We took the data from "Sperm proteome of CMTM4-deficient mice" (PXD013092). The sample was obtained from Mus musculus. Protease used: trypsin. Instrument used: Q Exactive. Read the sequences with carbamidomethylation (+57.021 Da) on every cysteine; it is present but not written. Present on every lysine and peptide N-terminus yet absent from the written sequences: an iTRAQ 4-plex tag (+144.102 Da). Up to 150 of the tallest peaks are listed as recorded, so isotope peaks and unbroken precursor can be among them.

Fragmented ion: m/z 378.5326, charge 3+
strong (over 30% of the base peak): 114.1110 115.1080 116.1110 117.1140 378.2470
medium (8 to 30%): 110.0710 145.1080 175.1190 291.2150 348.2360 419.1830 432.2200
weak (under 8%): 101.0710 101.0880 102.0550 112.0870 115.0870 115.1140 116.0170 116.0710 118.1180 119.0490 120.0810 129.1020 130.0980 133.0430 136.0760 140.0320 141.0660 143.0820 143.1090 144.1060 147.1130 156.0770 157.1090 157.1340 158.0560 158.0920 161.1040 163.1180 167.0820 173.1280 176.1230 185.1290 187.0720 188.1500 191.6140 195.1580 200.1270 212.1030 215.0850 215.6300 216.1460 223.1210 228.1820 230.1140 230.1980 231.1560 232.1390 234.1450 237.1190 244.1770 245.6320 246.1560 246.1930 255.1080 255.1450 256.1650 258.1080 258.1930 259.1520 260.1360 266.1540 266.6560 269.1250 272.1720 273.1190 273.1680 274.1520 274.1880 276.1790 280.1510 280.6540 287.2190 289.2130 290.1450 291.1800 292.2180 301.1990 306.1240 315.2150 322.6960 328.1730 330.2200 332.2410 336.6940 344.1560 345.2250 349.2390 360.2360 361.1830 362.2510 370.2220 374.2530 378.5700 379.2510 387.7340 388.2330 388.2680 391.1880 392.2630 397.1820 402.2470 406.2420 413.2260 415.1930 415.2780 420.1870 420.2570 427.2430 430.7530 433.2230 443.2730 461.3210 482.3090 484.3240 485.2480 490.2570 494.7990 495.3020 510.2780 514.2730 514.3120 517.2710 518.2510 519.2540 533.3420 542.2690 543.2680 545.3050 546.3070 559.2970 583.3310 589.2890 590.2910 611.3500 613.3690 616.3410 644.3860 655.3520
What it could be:
* NCVAIAADR [0.99]
Mods: only the fixed ones; Chemical formula: C43[13C]3H80N15[15N]O15S; Theoretical neutral mass: 1132.5781 Da; Precursor mass error: -1.9 ppm; Bond coverage: 8 of 8; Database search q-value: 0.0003; Organism: Mus musculus; Stretches of unproven order: none
Peak identities: 112.09 = immonium R-NH3, 114.11 = reporter ion, 115.11 = reporter ion, 115.11 = reporter ion, 116.11 = reporter ion, 117.11 = reporter ion, 118.12 = reporter ion+i, 133.04 = immonium C(cam), 145.11 = cleaved tag, 157.11 = y1-H2O, 158.09 = y1-NH3, 175.12 = y1, 176.12 = y1+i, 231.16 = a1, 256.17 = int(AIA), 258.11 = int(AAD), 259.15 = b1, 273.12 = y2-NH3, 290.15 = y2, 344.16 = y3-NH3, 361.18 = y3, 391.19 = a2, 415.19 = y4-NH3, 419.18 = b2, 420.19 = b2+i, 432.22 = y4, 433.22 = y4+i, 490.26 = a3, 518.25 = b3, 519.25 = b3+i, 545.31 = y5, 546.31 = y5+i, 589.29 = b4, 590.29 = b4+i, 616.34 = y6